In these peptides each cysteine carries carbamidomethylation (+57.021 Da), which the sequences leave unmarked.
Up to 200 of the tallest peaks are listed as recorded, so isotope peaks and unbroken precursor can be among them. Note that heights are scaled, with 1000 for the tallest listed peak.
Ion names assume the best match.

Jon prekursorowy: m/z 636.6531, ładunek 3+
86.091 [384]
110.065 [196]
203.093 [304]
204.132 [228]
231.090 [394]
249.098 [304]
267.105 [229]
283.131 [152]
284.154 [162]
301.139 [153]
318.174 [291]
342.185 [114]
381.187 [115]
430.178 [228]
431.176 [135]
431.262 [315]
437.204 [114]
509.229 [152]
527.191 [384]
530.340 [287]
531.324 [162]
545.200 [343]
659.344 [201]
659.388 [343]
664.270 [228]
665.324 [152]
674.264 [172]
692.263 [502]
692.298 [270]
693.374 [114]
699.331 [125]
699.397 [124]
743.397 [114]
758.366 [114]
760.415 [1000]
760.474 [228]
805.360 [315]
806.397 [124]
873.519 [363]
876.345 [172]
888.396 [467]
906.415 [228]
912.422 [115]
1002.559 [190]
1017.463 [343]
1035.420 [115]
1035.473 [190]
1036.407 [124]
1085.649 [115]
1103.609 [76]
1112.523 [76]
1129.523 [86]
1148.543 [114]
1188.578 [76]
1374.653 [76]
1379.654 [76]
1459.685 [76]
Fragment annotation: 204.132 y2; 318.174 y3; 431.262 y4; 530.340 y5; 659.388 y6; 760.415 y7; 873.519 y8; 1002.559 y9; 1103.609 y10; 267.105 b2; 430.178 b3; 545.200 b4; 692.263 b5; 805.360 b6; 906.415 b7; 1035.473 b8; 1148.543 b9; 743.397 y7-17; 249.098 b2-18; 527.191 b4-18; 674.264 b5-18; 888.396 b7-18; 509.229 b8-18^2+; 1459.685 b12-18
Sequence: EHYDFLTELTEVLNGK (confidence 0.99)
PTMs: none
Calculated mass: 1906.9313 Da
Explained intensity: 56%
Protein match: Metalloreductase STEAP4 (STEAP4, Q687X5)
Position in protein: 84-99
Taxon: Homo sapiens
Precursor neutral mass: 1906.937 Da
Residues whose order the peaks leave open: E1-H2, G15-K16

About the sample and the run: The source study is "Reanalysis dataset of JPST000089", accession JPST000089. Organism(s): Homo sapiens. Conditions of this sample: strain: TIG-120; material: dermal fibroblast cells. The protein sample was treated with trypsin for digestion. Instrument: TripleTOF 5600.